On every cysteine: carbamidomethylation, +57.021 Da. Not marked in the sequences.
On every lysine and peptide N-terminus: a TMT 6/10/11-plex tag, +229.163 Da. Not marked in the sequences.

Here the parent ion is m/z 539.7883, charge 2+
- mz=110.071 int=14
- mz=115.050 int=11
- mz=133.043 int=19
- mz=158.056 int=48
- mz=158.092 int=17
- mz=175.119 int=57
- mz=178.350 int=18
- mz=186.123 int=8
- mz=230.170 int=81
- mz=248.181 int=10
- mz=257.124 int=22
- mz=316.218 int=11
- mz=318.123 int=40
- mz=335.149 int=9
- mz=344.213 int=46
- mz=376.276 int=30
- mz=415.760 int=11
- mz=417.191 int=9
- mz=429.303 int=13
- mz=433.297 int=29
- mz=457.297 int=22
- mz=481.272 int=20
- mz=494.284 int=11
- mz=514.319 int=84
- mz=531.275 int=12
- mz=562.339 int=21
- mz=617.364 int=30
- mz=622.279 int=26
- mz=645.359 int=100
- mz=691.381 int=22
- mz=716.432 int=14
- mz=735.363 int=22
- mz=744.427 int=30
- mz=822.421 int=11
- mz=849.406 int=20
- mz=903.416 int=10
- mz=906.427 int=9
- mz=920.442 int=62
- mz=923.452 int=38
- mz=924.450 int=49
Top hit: NLGMVCR 99%
Mods: only the fixed ones | Molecular formula: C41[13C]4H80N13[15N]O12S2 | Bonds covered: 6 of 6 | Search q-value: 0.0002 | Precursor neutral mass: 1077.562 Da | Order not shown by the fragments: none
Marked peaks: 133.04 is immonium C(cam), 158.09 is y1-17, 175.12 is y1, 230.17 is cleaved tag, 316.22 is a1, 318.12 is y2-17, 335.15 is y2, 344.21 is b1, 417.19 is y3-17, 429.30 is a2, 457.30 is b2, 514.32 is b3, 531.28 is precursor-17^2, 617.36 is a4, 622.28 is y5, 645.36 is b4, 716.43 is a5, 735.36 is y6, 744.43 is b5

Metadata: Species listed for the study: Homo sapiens and Mus musculus. Conditions of this sample: material: patient-derived xenograft tumor; clinical group: ER-positive breast cancer; fraction: 05. The digesting enzyme was trypsin. The mass spectrometer used was LTQ Orbitrap, with HCD as the fragmentation method.